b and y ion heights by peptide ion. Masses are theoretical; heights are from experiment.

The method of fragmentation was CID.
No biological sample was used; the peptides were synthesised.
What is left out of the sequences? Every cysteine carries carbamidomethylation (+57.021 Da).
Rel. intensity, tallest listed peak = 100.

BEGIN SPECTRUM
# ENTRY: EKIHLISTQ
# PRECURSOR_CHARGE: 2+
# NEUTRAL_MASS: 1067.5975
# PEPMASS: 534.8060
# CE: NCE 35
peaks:
734.456   100 b6; 508.288   75 b4; 335.156   45 y3; 621.372   35 b5;
922.536   31 b8; 448.240   27 y4; 561.324   22 y5; 698.383   20 y6;
811.467   20 y7; 248.124   18 y2; 821.488   16 b7; 371.229   14 b3;
470.285   10 y8++; 461.771   6 b8++; 258.145   4 b2
END SPECTRUM

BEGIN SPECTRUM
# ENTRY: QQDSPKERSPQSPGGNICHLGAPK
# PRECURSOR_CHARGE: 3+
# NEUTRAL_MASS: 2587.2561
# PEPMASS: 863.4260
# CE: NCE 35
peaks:
1109.027   100 b20++; 1065.547   66 y20++; 1220.620   63 y12; 610.814   47 y12++;
782.398   47 y7; 1221.583   47 b23++; 1173.056   42 b22++; 888.452   39 y17++;
1166.577   39 y22++; 1066.546   34 y10; 895.482   26 y8; 952.973   21 y18++;
372.151   18 b3; 766.886   18 y15++; 1307.652   18 y13; 485.308   16 y5;
810.402   16 y16++; 847.398   16 b16++; 654.330   13 y13++; 1017.021   11 y19++;
1123.568   11 y11; 622.367   8 y6; 1009.525   8 y9; 1052.485   8 b19++;
1056.507   8 b9; 244.166   5 y2; 577.283   5 b10++; 684.331   5 b6;
718.359   5 y14++; 813.374   5 b7; 1137.538   5 b21++; 315.203   3 y3;
556.236   3 b5; 641.313   3 b11++; 733.355   3 b13++; 761.866   3 b14++;
983.955   3 b18++; 1368.650   3 b12
END SPECTRUM

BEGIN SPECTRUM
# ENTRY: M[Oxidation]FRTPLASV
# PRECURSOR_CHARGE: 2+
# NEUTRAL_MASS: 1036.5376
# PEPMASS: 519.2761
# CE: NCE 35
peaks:
460.737   100 b8++; 833.434   51 b7; 451.212   28 b3; 205.118   24 y2;
417.221   19 b7++; 762.397   18 b6; 486.292   7 y5; 552.260   7 b4;
276.155   5 y3; 920.466   5 b8; 381.702   2 b6++; 587.340   2 y6;
743.441   2 y7
END SPECTRUM

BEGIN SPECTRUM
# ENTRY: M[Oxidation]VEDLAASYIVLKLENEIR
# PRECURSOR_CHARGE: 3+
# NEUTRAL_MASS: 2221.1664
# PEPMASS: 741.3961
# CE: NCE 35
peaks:
988.539   100 y17++; 809.962   48 y14++; 924.017   41 y16++; 774.443   30 y13++;
866.504   15 y15++; 1038.073   7 y18++; 695.409   6 y11++; 773.415   6 y6;
376.154   4 b3; 491.181   4 b4; 604.265   4 b5; 675.302   4 b6;
247.111   3 b2; 660.331   3 y5; 901.510   3 y7; 288.203   2 y2;
531.289   2 y4; 613.877   2 y10++; 1014.594   2 y8; 451.259   1 y7++;
557.335   1 y9++; 833.371   1 b8; 1113.663   1 y9
END SPECTRUM